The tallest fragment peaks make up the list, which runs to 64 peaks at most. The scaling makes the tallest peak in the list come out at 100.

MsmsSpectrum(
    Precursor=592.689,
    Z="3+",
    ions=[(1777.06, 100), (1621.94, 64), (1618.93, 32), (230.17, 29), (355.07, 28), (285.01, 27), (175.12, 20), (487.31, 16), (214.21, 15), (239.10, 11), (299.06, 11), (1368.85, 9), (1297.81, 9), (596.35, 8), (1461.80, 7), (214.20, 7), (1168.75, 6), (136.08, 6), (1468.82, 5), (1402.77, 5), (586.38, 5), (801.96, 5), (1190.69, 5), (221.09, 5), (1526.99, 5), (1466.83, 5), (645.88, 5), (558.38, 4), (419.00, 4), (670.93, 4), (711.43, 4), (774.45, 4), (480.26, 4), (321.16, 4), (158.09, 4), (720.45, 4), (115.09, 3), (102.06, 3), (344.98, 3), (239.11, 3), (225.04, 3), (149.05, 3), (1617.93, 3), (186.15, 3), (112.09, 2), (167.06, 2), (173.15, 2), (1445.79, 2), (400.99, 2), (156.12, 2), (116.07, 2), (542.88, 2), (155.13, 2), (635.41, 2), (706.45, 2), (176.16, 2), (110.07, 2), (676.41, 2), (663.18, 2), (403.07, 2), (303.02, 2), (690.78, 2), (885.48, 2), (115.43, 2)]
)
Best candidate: K[+229.1629]EVPK[+229.1629]QQAAYR (toss-up); else [+229.1629]-KEVPK[+229.1629]QQAAYR (long shot)
Labelled peaks for the leading candidate: 102.06 immonium E, 112.09 immonium R-NH3, 136.08 immonium Y, 158.09 y1-NH3, 175.12 y1, 230.17 intact tag, 321.16 y2-NH3, 480.26 y4, 487.31 b2, 558.38 a3, 586.38 b3, 711.43 b9-NH3++, 1168.75 b6, 1190.69 y8

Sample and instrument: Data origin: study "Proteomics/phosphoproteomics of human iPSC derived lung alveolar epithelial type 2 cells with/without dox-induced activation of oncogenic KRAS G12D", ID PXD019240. The sample was sourced from Homo sapiens. Experimental condition: strain: iPSC line with NKX2-1 GFP and SFTPC tdTomato reporters; material: iPSC-derived alveolar epithelial type 2 cells; genotype: doxycycline-inducible KRAS G12D in AAVS1; extract: whole proteome; tmt mix: doxycycline vs vehicle. Digested with trypsin. Instrument used: Q Exactive HF-X. Multiply charged fragments may be listed at their singly charged m/z, since the data were charge-deconvoluted.